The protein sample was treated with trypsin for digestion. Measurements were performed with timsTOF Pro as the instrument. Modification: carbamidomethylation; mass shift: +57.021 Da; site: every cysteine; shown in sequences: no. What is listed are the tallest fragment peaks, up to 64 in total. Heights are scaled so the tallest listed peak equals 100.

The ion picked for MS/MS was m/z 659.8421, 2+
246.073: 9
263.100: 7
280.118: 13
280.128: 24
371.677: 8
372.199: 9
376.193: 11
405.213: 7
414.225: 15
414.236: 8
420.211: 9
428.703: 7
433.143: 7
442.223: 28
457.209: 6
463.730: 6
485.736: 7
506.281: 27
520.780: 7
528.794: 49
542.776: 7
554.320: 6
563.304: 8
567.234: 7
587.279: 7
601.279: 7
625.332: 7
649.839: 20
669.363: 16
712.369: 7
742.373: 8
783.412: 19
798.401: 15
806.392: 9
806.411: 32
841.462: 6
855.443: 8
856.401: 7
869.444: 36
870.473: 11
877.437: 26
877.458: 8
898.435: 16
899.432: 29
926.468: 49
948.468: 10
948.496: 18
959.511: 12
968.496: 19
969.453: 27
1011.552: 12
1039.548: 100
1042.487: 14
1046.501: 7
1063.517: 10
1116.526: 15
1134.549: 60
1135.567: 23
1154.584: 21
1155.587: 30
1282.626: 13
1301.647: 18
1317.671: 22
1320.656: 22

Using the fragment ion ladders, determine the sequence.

The precursor has m/z 659.8421 and charge 2+, which gives a neutral mass of 1317.670 Da.

y ions: C-terminus first, starting mass water plus a proton (19.018):
y2 280.128: +261.110 = a gap that may be F + N (this step gives no order)
y? 806.411: +526.283 = a stretch that the mass alone does not identify
y? 877.458: +71.047 = A
y? 948.496: +71.038 = A
y? 1063.517: +115.021 = D
y? 1134.549: +71.032 = A
Step from the final y ion to the whole peptide (MH+): 184.13 = a gap that may be A + L/I (this step gives no order)

b series, N-terminal end first, starting from the mass of a proton (1.007):
b? 442.223: +441.216 = a stretch that the mass alone does not identify
b? 669.363: +227.140 = a gap that may be A + R, or L/I + N, or Q + V (this step gives no order)
b? 798.401: +129.038 = E
b? 869.444: +71.043 = A
b? 926.468: +57.024 = G
b? 1039.548: +113.080 = L/I
What remains between the final b ion and the whole peptide (MH+, less water)? 261.12 = a gap that may be F + N (this step gives no order)

b 669.363 plus y 806.411 differs from the neutral mass plus two protons by 156.09 = R

From these steps alone: [184.13]ADAAREAGL[261.110]. I and L are not distinguished.

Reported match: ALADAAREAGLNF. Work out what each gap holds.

- AL: calculated 184.121, observed 184.13
- NF: calculated 261.111, observed 261.110
Its calculated mass is 1317.668 Da, and the precursor gives 1317.670.

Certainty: high
Assigned peaks:
y2-NH3: 263.100
y2: 280.128
y3-NH3: 376.193
a5: 414.236
b5: 442.223
b10++: 463.730
b7: 669.363
b8: 798.401
y7: 806.411
b9: 869.444
y8: 877.458
b10: 926.468
y9: 948.496
a11: 1011.552
b11: 1039.548
y10-NH3: 1046.501
y10: 1063.517
y11-H2O: 1116.526
y11: 1134.549
b12-H2O: 1135.567